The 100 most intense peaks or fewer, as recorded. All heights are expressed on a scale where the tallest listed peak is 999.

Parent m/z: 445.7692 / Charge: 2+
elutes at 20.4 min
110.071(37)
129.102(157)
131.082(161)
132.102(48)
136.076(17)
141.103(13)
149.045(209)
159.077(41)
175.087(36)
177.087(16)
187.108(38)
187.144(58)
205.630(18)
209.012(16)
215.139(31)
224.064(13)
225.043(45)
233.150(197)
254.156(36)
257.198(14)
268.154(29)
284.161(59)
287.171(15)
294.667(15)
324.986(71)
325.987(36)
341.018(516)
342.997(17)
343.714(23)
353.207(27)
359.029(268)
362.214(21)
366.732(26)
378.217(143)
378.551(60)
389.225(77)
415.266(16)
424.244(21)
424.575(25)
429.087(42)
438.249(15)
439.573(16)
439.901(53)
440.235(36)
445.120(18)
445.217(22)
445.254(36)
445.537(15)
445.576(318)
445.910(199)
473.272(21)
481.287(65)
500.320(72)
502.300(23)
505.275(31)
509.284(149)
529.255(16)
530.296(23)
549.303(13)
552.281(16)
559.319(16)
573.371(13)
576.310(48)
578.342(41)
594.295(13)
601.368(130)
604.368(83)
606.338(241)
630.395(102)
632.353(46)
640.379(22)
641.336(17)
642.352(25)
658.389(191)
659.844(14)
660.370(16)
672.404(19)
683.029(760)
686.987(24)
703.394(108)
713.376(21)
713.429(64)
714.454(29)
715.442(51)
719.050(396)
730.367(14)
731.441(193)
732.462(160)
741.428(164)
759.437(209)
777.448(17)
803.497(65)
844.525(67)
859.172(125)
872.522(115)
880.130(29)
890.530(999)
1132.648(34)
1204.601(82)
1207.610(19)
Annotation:
y1 +I 132.10
y2 +T 233.15
y6 604.37
y7 +K 732.46
y7(2+) 366.73
y8 +A 803.50
b2 +SA 159.08
b3 +K 287.17
b4 +K 415.27
b5 +S 502.30
b6 +G 559.32
b7 +V 658.39
b8 +T 759.44
y2-H2O 215.14
y7-H2O 714.45
y7-NH3 715.44
b7-H2O 640.38
b8-H2O 741.43
a2 131.08
a7 630.40
a8 731.44
parent 890.53
Proposed sequence: SAKKSGVTI, high, 99%
Modified residues: none; Calculated mass: 889.5233 Da; Error: +0.6 ppm; Bonds covered: 8 of 8; From protein: Synaptopodin-2 (SYNPO2, Q9UMS6); Measured neutral mass: 889.524 Da

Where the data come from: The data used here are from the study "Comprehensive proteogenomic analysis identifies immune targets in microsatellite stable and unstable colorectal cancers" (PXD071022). Sample origin: Homo sapiens. Conditions of this sample: material: primary tumor tissue (colon); clinical group: colorectal adenocarcinoma; extract: HLA class I peptides (W6/32 immunoprecipitation). The samples were not digested with a protease. The spectra were recorded on Orbitrap Ascend.